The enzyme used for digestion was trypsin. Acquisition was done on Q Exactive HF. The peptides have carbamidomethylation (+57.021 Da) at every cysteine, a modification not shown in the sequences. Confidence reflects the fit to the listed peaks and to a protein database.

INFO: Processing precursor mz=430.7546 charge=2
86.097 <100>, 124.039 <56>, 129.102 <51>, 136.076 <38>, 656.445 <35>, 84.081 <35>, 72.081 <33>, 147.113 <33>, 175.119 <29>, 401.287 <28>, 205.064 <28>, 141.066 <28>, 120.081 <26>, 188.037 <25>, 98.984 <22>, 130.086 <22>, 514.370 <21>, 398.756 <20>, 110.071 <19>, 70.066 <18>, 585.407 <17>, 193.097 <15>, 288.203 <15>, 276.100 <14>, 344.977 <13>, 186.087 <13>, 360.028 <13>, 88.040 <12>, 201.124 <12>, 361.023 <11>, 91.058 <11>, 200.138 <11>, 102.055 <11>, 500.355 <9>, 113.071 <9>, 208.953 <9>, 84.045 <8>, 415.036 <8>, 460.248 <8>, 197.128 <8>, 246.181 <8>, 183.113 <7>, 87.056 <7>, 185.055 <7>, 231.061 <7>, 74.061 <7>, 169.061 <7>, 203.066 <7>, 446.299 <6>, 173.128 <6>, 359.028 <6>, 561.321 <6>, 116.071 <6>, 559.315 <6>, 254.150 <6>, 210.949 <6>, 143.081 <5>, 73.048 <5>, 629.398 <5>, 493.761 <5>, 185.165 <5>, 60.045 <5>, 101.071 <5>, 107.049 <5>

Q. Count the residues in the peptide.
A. 8 residues.

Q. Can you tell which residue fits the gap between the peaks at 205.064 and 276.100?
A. The gap amounts to 71.036; the matching residue is alanine (A) at residue mass 71.037.

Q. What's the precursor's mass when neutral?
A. Neutral mass: 859.495 Da; formula: (m/z − 1.00728) × 2.

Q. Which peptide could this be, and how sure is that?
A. GM[Oxidation]AAILLR (confidence 99%)

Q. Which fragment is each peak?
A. 86.097 = Imm-L/I, 656.445 = y6, 175.119 = y1, 401.287 = y3, 205.064 = b2, 141.066 = b2-CH4SO, 514.370 = y4, 398.756 = parent-CH4SO^2+, 585.407 = y5, 288.203 = y2, 276.100 = b3

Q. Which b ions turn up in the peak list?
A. b2 and b3.